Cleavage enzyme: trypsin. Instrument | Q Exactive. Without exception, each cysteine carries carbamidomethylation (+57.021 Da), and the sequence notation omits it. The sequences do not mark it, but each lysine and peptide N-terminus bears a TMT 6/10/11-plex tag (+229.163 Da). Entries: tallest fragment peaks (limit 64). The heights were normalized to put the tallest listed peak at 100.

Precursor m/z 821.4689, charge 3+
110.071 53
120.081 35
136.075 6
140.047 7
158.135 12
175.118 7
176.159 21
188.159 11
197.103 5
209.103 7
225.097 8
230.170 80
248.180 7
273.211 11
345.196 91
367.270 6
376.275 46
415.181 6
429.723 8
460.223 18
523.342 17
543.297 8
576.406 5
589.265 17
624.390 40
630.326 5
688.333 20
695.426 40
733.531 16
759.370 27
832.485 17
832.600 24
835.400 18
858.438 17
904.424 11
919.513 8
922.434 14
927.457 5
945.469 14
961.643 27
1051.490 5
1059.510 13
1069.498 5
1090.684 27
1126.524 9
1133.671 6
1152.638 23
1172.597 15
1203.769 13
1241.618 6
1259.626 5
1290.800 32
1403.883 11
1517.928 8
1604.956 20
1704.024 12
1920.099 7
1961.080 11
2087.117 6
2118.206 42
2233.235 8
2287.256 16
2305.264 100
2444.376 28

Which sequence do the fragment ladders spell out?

The uncharged mass of the precursor at m/z 821.4689 (3+) is 2461.385 Da.

Series: y; read from: C-terminus; start: water plus a proton (19.018):
y1 376.275: +357.257 = K(+229.16)
y2 733.531: +357.256 = K(+229.16)
y3 832.600: +99.069 = V
y4 961.643: +129.043 = E
y5 1090.684: +129.041 = E
y6 1203.769: +113.085 = L/I
y7 1290.800: +87.031 = S
y8 1403.883: +113.083 = L/I
y9 1517.928: +114.045 = N
y10 1604.956: +87.028 = S
y11 1704.024: +99.068 = V
y13 1920.099: +216.075 = tentatively D + T, or E + S, order unknown
y15 2118.206: +198.107 = tentatively P + T, order unknown
Taking the last y ion from MH+ leaves 344.19 = D with the terminal +229.16

b series from the N-terminal end, starting value H+ (1.007):
b1 345.196: +344.189 = D with the terminal +229.16
b3 543.297: +198.101 = tentatively P + T, order unknown
b4 630.326: +87.029 = S
b5 759.370: +129.044 = E
b6 858.438: +99.068 = V
b7 945.469: +87.031 = S
b8 1059.510: +114.041 = N
b9 1172.597: +113.087 = L/I
b10 1259.626: +87.029 = S
b ion 2087.117: +827.491 = an unread stretch
(MH+ - H2O) less the final b ion: 357.26 = K(+229.16)

Putting the steps together: D[198.101]SEVSNLSLEEVKK. This is not a full sequence. Mass does not tell L from I, so L stands for either.

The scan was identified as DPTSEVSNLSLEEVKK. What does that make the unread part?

PT weighs 198.100, for the gap of 198.101.
Total: 2461.388 Da calculated, 2461.385 Da from the precursor.

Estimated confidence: 0.99
Ions assigned: 230.170 whole tag, 345.196 b_1, 367.270 y_2^2, 376.275 y_1, 415.181 PTSE internal, 543.297 b_3, 630.326 b_4, 733.531 y_2, 759.370 b_5, 832.600 y_3, 858.438 b_6, 927.457 b_7-H2O, 945.469 b_7, 961.643 y_4, 1059.510 b_8, 1090.684 y_5, 1172.597 b_9, 1203.769 y_6, 1241.618 b_10-H2O, 1259.626 b_10, 1290.800 y_7, 1403.883 y_8, 1517.928 y_9, 1604.956 y_10, 1704.024 y_11, 1920.099 y_13, 2087.117 b_15, 2118.206 y_15